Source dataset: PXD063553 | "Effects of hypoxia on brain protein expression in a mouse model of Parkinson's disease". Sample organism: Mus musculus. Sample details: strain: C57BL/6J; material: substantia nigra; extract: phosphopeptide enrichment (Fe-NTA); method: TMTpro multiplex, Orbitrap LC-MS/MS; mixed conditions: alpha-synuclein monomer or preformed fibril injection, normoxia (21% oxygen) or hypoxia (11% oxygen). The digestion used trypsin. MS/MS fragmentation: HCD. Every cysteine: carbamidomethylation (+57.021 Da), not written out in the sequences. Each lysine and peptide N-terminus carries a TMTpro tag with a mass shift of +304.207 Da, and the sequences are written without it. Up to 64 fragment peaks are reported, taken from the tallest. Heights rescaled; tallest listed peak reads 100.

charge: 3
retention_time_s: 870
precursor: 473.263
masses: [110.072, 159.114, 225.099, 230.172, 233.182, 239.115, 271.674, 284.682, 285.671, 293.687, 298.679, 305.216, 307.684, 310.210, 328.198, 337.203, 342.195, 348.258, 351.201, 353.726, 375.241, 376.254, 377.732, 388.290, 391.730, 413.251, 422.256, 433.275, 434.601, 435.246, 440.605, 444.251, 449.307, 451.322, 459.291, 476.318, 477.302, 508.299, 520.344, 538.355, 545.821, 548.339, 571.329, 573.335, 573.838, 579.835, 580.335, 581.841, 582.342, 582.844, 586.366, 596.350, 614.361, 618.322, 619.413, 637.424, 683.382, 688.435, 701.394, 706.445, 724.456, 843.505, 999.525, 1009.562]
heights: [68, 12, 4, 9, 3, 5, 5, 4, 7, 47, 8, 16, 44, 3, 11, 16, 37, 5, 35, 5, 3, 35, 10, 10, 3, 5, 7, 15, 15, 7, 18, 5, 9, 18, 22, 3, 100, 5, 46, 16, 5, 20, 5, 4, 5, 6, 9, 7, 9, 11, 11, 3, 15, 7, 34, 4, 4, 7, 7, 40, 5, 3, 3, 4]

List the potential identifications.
{"ATHSVS(+79.97)K": 0.95}

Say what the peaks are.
{"110.072": "imm. H", "225.099": "int. HS", "239.115": "int. TH", "298.679": "b3-H2O^2", "305.216": "tag ion", "307.684": "b3^2", "310.210": "y3-H3PO4^2", "342.195": "b4-H2O^2", "348.258": "a1", "351.201": "b4^2", "353.726": "y4-H3PO4^2", "376.254": "b1", "391.730": "b5-H2O^2", "422.256": "y5-H3PO4^2", "435.246": "b6-H3PO4^2", "440.605": "prec-H3PO4^3", "449.307": "a2", "451.322": "y1", "459.291": "b2-H2O", "477.302": "b2", "520.344": "y2-H3PO4", "586.366": "a3", "596.350": "b3-H2O", "614.361": "b3", "618.322": "y2", "619.413": "y3-H3PO4", "683.382": "b4-H2O", "701.394": "b4", "706.445": "y4-H3PO4", "843.505": "y5-H3PO4"}